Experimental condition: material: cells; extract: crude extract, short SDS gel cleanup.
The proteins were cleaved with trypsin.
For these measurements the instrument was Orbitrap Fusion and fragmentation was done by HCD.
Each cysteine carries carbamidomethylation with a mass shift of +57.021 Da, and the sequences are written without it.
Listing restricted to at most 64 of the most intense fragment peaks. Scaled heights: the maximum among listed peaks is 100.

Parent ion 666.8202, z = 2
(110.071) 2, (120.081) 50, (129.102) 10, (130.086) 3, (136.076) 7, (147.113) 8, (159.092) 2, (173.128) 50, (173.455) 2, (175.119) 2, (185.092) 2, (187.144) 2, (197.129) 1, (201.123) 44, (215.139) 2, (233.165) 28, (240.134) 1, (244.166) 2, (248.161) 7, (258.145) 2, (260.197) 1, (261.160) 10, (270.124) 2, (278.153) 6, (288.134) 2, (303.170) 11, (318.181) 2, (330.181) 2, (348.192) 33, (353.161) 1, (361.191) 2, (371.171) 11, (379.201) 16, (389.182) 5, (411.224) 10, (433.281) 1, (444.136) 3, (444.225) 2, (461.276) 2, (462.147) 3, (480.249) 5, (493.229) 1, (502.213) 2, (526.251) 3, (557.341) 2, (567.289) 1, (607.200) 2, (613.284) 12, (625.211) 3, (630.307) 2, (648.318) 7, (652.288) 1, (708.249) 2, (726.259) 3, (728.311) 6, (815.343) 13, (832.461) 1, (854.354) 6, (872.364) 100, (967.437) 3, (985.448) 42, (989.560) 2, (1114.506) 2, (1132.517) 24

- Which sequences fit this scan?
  {"SLFLGSDSDYTK": "99%"}

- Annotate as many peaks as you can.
  y_8 872.364; F immonium 120.081; a_2 173.128; b_2 201.123; y_9 985.448; b_3 348.192; internal LF-28 233.165; y_10 1132.517; y_7 815.343; y_5 613.284; y_1-18 129.102; y_3 411.224; internal LF 261.160; y_1 147.113; Y immonium 136.076; y_2 248.161; y_8-18 854.354; y_6 728.311; y_1-17 130.086; y_4 526.251; y_9-18 967.437; y_10-18 1114.506; b_3-18 330.181; internal LGS 258.145; b_4 461.276; internal FLG 318.181; internal LGS-18 240.134; a_4 433.281; y_9(2+) 493.229

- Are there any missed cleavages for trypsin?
  No missed sites.

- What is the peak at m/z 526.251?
  The signal at m/z 526.251 corresponds to y_4, namely the last 4 residues (DYTK), charge 1+.

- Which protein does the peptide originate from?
  Flagellar hook-associated protein FlgL (flgL, A0AA86AN64, Sulfurospirillum multivorans), residues 180 to 191.

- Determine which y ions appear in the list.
  y1, y2, y3, y4, y5, y6, y7, y8, y9 and y10.